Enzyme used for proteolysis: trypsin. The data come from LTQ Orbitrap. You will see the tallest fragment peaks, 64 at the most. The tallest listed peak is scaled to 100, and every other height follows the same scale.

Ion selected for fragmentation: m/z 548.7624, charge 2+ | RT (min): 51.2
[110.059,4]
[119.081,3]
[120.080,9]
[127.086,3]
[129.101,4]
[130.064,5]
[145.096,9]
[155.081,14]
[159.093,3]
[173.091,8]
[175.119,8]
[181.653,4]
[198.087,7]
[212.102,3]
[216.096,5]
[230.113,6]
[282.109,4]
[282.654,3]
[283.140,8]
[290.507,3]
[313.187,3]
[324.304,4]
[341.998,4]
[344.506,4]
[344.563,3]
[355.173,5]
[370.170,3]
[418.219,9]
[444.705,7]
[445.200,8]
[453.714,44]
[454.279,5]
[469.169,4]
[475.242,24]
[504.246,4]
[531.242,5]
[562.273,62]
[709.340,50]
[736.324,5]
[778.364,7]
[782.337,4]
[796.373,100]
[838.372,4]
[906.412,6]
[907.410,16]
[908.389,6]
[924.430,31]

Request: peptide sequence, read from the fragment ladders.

The neutral mass of the precursor (m/z 548.7624, 2+) is 1095.510 Da.

From the C-terminus, the y series, with water plus one proton (19.018) as its origin:
y1 175.119: +156.101 = R
y3 418.219: +243.100 = a gap that could be D + Q, or E + N, or G + W
y4 475.242: +57.023 = G
y5 562.273: +87.031 = S
y6 709.340: +147.067 = F
y7 796.373: +87.033 = S
y8 924.430: +128.057 = Q
From the final y ion to the whole peptide (MH+): 172.09 = a gap that could be A + T

b series from the N-terminal end, starting value H+ (1.007):
b2 173.091: +172.084 = a gap that could be A + T
b ion 736.324: +563.233 = a gap (residues unknown)
Final b -> MH+ less water: 342.18 = a gap that could be R + W

From b 736.324, y 418.219 and the neutral mass: 57.02 = G
From b 736.324, y 175.119 and the neutral mass: 186.08 = W

Sequence with mass gaps: (172.084 Da)QSFSGGWR.

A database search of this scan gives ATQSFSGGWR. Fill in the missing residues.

- AT: calculated 172.085, observed 172.084
The peptide's calculated mass is 1095.510 Da.

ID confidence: 0.99
Fragment ions: y1+ at 175.119; y3+ at 418.219; y4+ at 475.242; y5+ at 562.273; y6+ at 709.340; y6++ at 355.173; y7+ at 796.373; y8+ at 924.430; b2+ at 173.091; b8+ at 736.324; y7-H2O+ at 778.364; y8-H2O+ at 906.412; y8-NH3+ at 907.410; y8-H2O++ at 453.714; b2-H2O+ at 155.081; b3-H2O+ at 283.140; b4-H2O+ at 370.170; a2+ at 145.096; int QS-H2O at 198.087; int TQ-H2O at 212.102; int QS at 216.096; int TQ at 230.113; imm F at 120.080; imm W at 159.093